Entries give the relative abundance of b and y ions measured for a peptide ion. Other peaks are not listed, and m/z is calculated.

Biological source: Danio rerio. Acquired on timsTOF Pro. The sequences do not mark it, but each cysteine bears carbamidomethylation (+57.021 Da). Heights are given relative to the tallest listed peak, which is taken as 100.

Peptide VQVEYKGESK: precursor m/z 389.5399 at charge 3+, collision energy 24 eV
[228.1343,12.9](b2) [234.1448,100.0](y2)
[327.2027,33.7](b3) [356.1872,54.4](y6++)
[363.1874,11.9](y3) [420.2089,8.9](y4)
[420.7085,38.6](y7++) [470.2427,53.5](y8++)
[534.2720,44.6](y9++) [548.3038,46.5](y5)
[711.3672,42.6](y6) [840.4098,23.8](y7)
[939.4782,54.4](y8)

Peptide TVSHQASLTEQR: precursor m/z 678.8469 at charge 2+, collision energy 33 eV
[288.1554,18.3](b3) [303.1775,51.7](y2)
[425.2143,100.0](b4) [432.2201,8.3](y3)
[533.2678,45.0](y4) [553.2729,55.8](b5)
[624.3100,52.5](b6) [646.3519,36.7](y5)
[711.3420,40.8](b7) [733.3839,63.3](y6)
[804.4210,57.5](y7) [824.4261,9.2](b8)
[925.4738,35.0](b9) [932.4796,35.0](y8)
[1054.5164,9.2](b10) [1069.5385,22.5](y9)
[1156.5706,20.0](y10)

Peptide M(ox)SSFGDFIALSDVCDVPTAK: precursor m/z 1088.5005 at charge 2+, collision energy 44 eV
[218.1499,16.6](y2) [235.0747,27.6](b2)
[319.1976,25.5](y3) [322.1067,33.1](b3)
[416.2504,100.0](y4) [469.1751,6.9](b4)
[515.3188,44.1](y5) [526.1966,27.6](b5)
[630.3457,15.2](y6) [641.2236,16.6](b6)
[788.2920,37.9](b7) [790.3763,37.2](y7)
[889.4448,9.0](y8) [901.3760,22.1](b8)
[972.4131,36.5](b9) [1004.4717,29.0](y9)
[1085.4972,29.0](b10) [1091.5038,59.3](y10)
[1172.5293,6.2](b11) [1204.5878,13.8](y11)
[1275.6249,25.5](y12) [1287.5562,13.8](b12)
[1386.6246,13.1](b13) [1388.7090,7.6](y13)
[1535.7775,18.6](y14) [1650.8043,6.2](y15)

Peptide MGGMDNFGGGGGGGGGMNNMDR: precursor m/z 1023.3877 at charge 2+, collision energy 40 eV
[290.1459,49.6](y2) [377.1312,16.8](b4)
[421.1864,37.8](y3) [492.1581,100.0](b5)
[535.2293,21.9](y4) [606.2010,23.5](b6)
[649.2722,8.4](y5) [753.2695,18.5](b7)
[780.3127,9.2](y6) [810.2909,17.7](b8)
[837.3342,8.4](y7) [867.3124,20.2](b9)
[894.3557,17.7](y8) [924.3339,7.6](b10)
[951.3771,10.1](y9) [1008.3986,29.4](y10)
[1065.4200,17.7](y11) [1122.4415,29.4](y12)
[1152.4197,15.1](b14) [1179.4630,21.0](y13)
[1236.4844,10.1](y14) [1266.4626,9.2](b16)
[1293.5059,7.6](y15) [1397.5032,8.4](b17)
[1440.5743,7.6](y16)

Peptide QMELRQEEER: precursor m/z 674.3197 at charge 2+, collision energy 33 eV
[260.1064,12.9](b2) [304.1616,100.0](y2)
[389.1489,19.3](b3) [433.2041,52.1](y3)
[562.2467,25.1](y4) [658.3341,64.9](b5)
[690.3053,35.7](y5) [786.3927,34.5](b6)
[846.4064,8.2](y6) [915.4353,14.0](b7)
[1044.4779,27.5](b8) [1173.5205,11.7](b9)

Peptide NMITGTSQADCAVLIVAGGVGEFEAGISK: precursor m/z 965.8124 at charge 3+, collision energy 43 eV
[234.1448,38.3](y2) [246.0907,41.1](b2)
[347.2289,27.1](y3) [359.1747,100.0](b3)
[404.2504,51.4](y4) [460.2224,37.4](b4)
[475.2875,42.1](y5) [517.2439,46.7](b5)
[575.7906,23.4](y12++) [604.3301,18.7](y6)
[611.3091,21.5](y13++) [618.2916,31.8](b6)
[660.8433,53.3](y14++) [705.3236,41.1](b7)
[717.3854,49.5](y15++) [751.3985,9.3](y7)
[833.3822,23.4](b8) [880.4411,26.2](y8)
[904.4193,19.6](b9) [937.4625,39.3](y9)
[1019.4462,25.2](b10) [1036.5310,21.5](y10)
[1093.5524,16.8](y11) [1150.5739,19.6](y12)
[1218.6074,36.5](y25++) [1221.6110,48.6](y13)
[1250.5140,21.5](b12) [1320.6794,9.3](y14)
[1462.6665,10.3](b14)

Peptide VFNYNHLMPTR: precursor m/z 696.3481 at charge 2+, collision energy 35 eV
[247.1441,62.0](b2) [361.1870,69.0](b3)
[373.2194,71.7](y3) [504.2599,23.9](y4)
[524.2504,23.9](b4) [617.3439,24.8](y5)
[638.2933,46.9](b5) [754.4028,100.0](y6)
[775.3522,8.9](b6) [868.4458,29.2](y7)
[888.4363,43.4](b7) [1019.4767,46.0](b8)
[1031.5092,43.4](y8) [1145.5520,46.9](y9)
[1292.6205,22.1](y10)

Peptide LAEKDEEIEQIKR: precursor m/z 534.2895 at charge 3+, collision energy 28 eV
[208.6526,9.5](y3++) [272.6819,15.0](y4++)
[303.2139,33.2](y2) [314.1711,4.8](b3)
[337.2032,23.9](y5++) [393.7452,12.7](y6++)
[408.1927,10.5](b7++) [416.2980,46.8](y3)
[442.2660,15.5](b4) [458.2665,15.0](y7++)
[464.7347,5.0](b8++) [522.7878,13.2](y8++)
[529.2560,13.0](b9++) [544.3566,100.0](y4)
[557.2930,11.4](b5) [580.3013,36.8](y9++)
[593.2853,6.6](b10++) [644.3488,21.6](y10++)
[673.3992,48.9](y5) [686.3356,17.0](b6)
[708.8701,13.0](y11++) [713.8748,8.9](b12++)
[744.3887,14.8](y12++) [786.4832,11.8](y6)
[815.3781,40.5](b7) [915.5258,10.9](y7)
[928.4622,2.7](b8) [1044.5684,4.1](y8)
[1057.5048,2.0](b9) [1159.5953,2.3](y9)
[1185.5634,5.5](b10) [1287.6903,2.0](y10)

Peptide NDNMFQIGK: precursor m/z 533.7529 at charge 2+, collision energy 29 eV
[230.0771,25.1](b2) [317.2183,100.0](y3)
[344.1201,49.8](b3) [445.2769,18.4](y4)
[475.1606,39.7](b4) [592.3453,79.1](y5)
[622.2289,7.1](b5) [723.3858,66.9](y6)
[750.2875,3.8](b6) [837.4287,31.4](y7)
[863.3716,20.1](b7) [952.4557,36.0](y8)